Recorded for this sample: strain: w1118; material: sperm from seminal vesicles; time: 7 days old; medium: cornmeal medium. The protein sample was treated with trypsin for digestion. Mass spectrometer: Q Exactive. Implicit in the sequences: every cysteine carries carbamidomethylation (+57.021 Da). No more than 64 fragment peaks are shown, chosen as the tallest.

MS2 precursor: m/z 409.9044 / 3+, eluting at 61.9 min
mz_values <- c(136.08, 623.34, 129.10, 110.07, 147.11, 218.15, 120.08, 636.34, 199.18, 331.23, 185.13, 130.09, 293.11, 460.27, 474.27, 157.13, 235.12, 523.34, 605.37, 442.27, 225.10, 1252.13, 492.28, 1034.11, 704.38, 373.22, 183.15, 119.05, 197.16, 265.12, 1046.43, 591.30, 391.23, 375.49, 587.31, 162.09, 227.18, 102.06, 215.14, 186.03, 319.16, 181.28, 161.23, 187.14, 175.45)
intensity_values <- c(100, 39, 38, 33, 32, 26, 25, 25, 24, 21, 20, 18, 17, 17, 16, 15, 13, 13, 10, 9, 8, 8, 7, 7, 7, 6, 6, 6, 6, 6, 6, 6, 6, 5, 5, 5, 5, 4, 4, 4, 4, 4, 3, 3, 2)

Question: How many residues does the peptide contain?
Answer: The peptide is 10 residues long.

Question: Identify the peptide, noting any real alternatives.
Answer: KVYTLYELAK
P(correct): 99%
Alternative assignments: none close

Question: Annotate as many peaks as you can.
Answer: Imm-E 102.06, y1-H2O 129.10, y1-NH3 130.09, Imm-Y 136.08, y1 147.11, int(LA-CO) 157.13, int(LA) 185.13, int(TL-CO) 187.14, int(TL) 215.14, y2 218.15, int(YT) 265.12, int(YE) 293.11, y3 331.23, b3-H2O 373.22, b3 391.23, y4-H2O 442.27, y4 460.27, b4-H2O 474.27, b4 492.28, b5 605.37, y5 623.34

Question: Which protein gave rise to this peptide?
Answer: Dynein axonemal heavy chain 2 (kl-2, Q5LJP0), residues 1975 to 1984 (shared; other genes: 1).

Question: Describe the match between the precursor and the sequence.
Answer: With a calculated m/z of 409.9043, the error comes to +0.2 ppm.

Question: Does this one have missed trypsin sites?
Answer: 1: after K1.

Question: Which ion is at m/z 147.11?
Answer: For m/z 147.11, the assignment is y1: the last residue (K), charge 1+.